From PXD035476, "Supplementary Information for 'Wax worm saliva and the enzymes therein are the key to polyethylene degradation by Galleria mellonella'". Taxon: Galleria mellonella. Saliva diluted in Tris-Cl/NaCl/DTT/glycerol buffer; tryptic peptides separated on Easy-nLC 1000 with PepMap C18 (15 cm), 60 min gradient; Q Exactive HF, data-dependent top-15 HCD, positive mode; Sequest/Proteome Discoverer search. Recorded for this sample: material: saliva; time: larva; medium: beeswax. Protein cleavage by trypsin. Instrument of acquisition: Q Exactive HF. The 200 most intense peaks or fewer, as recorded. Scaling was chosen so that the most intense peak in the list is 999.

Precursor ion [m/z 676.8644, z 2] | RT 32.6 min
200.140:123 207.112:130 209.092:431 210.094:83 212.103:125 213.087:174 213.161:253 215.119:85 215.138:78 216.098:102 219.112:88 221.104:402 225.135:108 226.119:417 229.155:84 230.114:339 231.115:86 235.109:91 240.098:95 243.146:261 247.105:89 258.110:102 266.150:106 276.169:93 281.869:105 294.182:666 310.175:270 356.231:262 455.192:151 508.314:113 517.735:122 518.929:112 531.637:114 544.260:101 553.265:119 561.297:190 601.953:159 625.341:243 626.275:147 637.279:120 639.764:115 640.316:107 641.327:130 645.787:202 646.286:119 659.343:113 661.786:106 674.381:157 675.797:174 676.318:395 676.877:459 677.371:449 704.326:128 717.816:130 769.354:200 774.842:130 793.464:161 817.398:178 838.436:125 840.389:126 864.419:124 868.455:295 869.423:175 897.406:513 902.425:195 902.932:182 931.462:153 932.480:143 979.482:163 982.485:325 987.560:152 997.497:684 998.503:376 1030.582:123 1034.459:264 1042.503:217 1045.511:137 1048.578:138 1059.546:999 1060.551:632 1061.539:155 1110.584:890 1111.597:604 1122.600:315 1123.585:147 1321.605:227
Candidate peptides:
- NKIEINPIDFK plus a sodium ion in place of a proton (+21.982 Da), site not determined - 90%
Measured neutral mass: 1351.714 Da
Peaks accounted for: 225.135 b2-H2O, 226.119 b2-NH3, 243.146 b2, 276.169 y2-H2O, 294.182 y2, 356.231 b3, 641.327 y5, 868.455 y7, 979.482 y8-H2O, 997.497 y8, 998.503 y8 isotope, 1059.546 b9, 1060.551 b9 isotope, 1110.584 y9, 1111.597 y9 isotope